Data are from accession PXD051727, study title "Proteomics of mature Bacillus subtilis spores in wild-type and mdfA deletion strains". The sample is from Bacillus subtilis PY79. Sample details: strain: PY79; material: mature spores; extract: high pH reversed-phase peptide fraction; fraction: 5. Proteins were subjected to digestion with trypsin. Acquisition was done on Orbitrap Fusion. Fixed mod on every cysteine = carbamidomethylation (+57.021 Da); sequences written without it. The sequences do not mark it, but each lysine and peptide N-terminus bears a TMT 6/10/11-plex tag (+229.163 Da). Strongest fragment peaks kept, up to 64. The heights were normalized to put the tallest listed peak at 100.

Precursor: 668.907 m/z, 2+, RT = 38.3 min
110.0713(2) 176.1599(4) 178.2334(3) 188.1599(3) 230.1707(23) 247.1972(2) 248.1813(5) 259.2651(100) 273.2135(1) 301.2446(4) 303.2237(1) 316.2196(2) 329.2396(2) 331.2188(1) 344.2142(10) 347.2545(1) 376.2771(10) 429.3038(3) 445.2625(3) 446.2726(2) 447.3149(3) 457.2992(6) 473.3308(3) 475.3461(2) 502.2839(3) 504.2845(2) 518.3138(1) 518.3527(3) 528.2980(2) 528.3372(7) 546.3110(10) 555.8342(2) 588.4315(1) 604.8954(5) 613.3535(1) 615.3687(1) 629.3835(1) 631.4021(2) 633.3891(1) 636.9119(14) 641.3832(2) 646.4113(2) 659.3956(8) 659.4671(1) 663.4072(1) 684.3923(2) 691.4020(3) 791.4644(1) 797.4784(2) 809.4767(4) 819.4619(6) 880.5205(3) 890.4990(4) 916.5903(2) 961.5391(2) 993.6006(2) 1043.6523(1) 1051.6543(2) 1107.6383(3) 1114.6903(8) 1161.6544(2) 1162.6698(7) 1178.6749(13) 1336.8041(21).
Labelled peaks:
230.1707: tag ion
1336.8041: p
344.2142: b1
376.2771: y1
528.3372: b3
457.2992: b2
819.4619: b5
809.4767: y5
890.4990: b6
518.3527: y3
447.3149: y2
691.4020: b4
880.5205: y6
429.3038: a2
646.4113: y4
961.5391: b7
993.6006: y7
316.2196: a1
629.3835: y4-NH3
663.4072: a4
791.4644: a5
Peptide call: NLAYQAAK
Probability correct: 90%
Alternative assignments: none in contention
PTMs: only the fixed ones
Formula: C55[13C]8H103N13[15N]2O16
Monoisotopic mass: 1335.7916 Da
Share of listed intensity explained: 33%
Bonds covered: 7 of 7
Measured neutral mass: 1335.799 Da
Residues the ladder does not order: none